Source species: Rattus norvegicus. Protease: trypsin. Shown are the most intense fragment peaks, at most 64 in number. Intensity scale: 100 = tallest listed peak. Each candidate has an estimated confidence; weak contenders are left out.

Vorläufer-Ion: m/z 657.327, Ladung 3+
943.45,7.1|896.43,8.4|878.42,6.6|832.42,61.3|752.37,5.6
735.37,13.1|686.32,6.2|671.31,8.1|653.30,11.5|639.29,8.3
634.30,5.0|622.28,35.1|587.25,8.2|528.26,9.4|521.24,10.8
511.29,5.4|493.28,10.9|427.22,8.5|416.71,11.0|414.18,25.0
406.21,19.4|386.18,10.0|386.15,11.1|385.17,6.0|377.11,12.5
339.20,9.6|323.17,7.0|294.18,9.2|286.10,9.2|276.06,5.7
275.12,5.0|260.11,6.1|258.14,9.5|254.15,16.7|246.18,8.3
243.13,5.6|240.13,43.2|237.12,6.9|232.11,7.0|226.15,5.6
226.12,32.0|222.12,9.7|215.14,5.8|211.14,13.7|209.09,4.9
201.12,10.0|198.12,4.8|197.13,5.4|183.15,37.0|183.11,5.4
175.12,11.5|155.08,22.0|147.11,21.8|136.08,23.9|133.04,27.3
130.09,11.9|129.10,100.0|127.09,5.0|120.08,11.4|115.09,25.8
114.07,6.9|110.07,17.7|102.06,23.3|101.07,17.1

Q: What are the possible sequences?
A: EKPGVC[Carbamidomethyl]PQLEPITDC[Carbamidomethyl]VK [0.99]

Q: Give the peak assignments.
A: Q immonium 101.07, a1 102.06, y1-H2O 129.10, y1-NH3 130.09, C(cam) immonium 133.04, y1 147.11, b2-H2O 240.13, y2 246.18, internal PGV 254.15, b2 258.14, internal PQL 339.20, internal TDC[Carbamidomethyl] 377.11, internal C[Carbamidomethyl]PQ 386.15, y3 406.21, internal PGVC[Carbamidomethyl] 414.18, y7 2+ 416.71, internal PITD 427.22, b5-H2O 493.28, b5 511.29, y4 521.24, internal PITDC[Carbamidomethyl] 587.25, y5 622.28, internal PGVC[Carbamidomethyl]PQ 639.29, b6-H2O 653.30, b6 671.31, internal PITDC[Carbamidomethyl]V 686.32, y6 735.37, y7 832.42, b8-H2O 878.42, b8 896.43, y8-H2O 943.45

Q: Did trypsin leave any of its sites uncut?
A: No.

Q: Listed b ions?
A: b2, b5, b6 and b8.

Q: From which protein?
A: WAP four-disulfide core domain protein 2 (Wfdc2, Q8CHN3), residues 31 to 47.